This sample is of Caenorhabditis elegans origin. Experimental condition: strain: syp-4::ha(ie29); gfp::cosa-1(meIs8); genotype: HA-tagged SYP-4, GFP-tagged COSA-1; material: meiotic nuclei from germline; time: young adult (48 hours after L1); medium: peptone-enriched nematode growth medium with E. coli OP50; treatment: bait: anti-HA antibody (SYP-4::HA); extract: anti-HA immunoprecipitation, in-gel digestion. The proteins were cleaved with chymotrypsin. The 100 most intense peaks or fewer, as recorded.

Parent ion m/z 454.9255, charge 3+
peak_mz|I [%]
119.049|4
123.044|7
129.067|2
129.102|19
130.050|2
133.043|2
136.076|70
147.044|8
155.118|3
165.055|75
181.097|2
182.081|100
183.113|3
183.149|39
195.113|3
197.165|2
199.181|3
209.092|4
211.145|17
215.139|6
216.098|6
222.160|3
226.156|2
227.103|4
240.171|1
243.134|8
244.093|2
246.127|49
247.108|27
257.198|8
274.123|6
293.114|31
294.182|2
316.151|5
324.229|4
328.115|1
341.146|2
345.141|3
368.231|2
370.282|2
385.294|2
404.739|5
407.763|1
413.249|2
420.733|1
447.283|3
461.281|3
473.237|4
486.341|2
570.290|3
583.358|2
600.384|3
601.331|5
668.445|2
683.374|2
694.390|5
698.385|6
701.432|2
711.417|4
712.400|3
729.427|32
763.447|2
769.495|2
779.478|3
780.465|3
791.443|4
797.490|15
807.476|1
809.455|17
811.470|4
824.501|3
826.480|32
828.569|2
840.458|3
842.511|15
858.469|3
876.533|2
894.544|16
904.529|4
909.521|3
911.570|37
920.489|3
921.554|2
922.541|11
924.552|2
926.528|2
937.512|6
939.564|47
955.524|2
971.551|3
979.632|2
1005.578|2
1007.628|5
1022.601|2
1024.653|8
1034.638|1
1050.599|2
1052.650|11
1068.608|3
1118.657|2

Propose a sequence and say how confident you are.
KKKTNEPILEY, 99%

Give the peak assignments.
y1 at 182.08; b2 at 257.20; b2^2+ at 129.10; b3 at 385.29; b4 at 486.34; b5 at 600.38; b6 at 729.43; b7 at 826.48; b8 at 939.56; b9 at 1052.65; y2-H2O at 293.11; b2-NH3 at 240.17; b5-NH3 at 583.36; b6-H2O at 711.42; b6-NH3 at 712.40; b7-NH3 at 809.46; b7-H2O^2+ at 404.74; b8-H2O at 921.55; b8-NH3 at 922.54; b8-H2O^2+ at 461.28; b9-H2O at 1034.64; a6 at 701.43; a8 at 911.57; a9 at 1024.65; internal-PI-CO at 183.15; internal-EP-H2O at 209.09; internal-PI at 211.15; internal-LE-CO at 215.14; internal-TN at 216.10; internal-EP at 227.10; internal-LE at 243.13; internal-NE at 244.09; internal-PIL at 324.23; internal-NEP at 341.15; internal-TNE at 345.14; internal-KTNE at 473.24; imm Y at 136.08

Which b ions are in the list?
b2, b3, b4, b5, b6, b7, b8 and b9.